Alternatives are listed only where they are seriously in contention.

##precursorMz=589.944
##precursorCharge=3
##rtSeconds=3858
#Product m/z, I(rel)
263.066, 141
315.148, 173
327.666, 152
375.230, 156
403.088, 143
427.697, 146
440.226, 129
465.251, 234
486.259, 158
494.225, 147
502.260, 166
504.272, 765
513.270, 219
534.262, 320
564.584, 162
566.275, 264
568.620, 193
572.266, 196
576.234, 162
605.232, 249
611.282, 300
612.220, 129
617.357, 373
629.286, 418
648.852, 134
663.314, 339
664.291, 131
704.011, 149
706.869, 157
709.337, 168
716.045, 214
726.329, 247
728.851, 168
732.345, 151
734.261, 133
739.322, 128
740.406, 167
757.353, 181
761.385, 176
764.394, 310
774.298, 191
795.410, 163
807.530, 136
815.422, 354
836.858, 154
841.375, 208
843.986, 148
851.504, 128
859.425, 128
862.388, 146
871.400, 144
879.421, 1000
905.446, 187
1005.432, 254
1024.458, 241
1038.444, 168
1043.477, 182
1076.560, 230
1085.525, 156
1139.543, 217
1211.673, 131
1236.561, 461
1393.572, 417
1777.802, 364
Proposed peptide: YKSYSPYDM[+15.9949]LESIR
Assignment confidence: 90%
Chemical formula: C79H118N18O26S; Theoretical neutral mass: 1766.8185 Da; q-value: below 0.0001; Observed mass: 1766.810 Da
Assignments: b5 2+ (315.148); y3 (375.230); y4-H2O (486.259); y4 (504.272); b9 2+ (576.234); b5-H2O (611.282); y5 (617.357); b5 (629.286); b6 (726.329); y6 (764.394); y7-CH4SO (815.422); y7-NH3 (862.388); b7-H2O (871.400); y7 (879.421); y8-H2O (1024.458); y9 (1139.543); b11 (1393.572)

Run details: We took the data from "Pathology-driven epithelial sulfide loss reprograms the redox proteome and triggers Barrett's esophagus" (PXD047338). Taxonomy: Homo sapiens. The sample: material: esophageal biopsy. Protease: trypsin. Acquired on timsTOF Pro 2.